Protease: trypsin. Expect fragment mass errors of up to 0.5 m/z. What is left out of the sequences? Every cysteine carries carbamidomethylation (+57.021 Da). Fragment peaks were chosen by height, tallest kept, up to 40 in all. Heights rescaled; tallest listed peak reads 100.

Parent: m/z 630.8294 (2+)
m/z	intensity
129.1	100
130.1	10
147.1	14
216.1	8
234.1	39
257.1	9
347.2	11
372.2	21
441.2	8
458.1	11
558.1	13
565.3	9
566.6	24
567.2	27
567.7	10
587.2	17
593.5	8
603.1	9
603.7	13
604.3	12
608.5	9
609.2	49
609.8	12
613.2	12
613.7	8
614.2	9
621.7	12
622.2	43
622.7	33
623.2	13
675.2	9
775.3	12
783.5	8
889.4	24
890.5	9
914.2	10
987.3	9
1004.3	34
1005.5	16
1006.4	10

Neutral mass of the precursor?
The calculation (m/z − 1.00728) × 2 returns 1259.644 Da.

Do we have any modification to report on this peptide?
None.

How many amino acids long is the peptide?
It contains 12 residues.

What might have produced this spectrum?
GAKDNTAQQISK (0.99)

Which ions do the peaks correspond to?
ion	m/z
b(2)	129.1
y(1)	147.1
y(2)-H2O	216.1
y(2)	234.1
b(3)	257.1
y(3)	347.2
b(4)	372.2
b(6)	587.2
y(11)-H2O²⁺	593.5
p-H2O²⁺	622.2
p-NH3²⁺	622.7
y(7)	775.3
y(8)	889.4
y(8)+i	890.5
b(9)	914.2
y(9)	1004.3
y(9)+i	1005.5

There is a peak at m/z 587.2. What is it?
m/z 587.2 = b(6); the first 6 residues (GAKDNT), charge 1+.

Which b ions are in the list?
b2, b3, b4, b6 and b9.

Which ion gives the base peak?
The peak at m/z 129.1 is the ion b(2), which here means the first 2 residues (GA), charge 1+.

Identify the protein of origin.
Serpin B4 (SERPINB4, P48594), residues 44 to 55.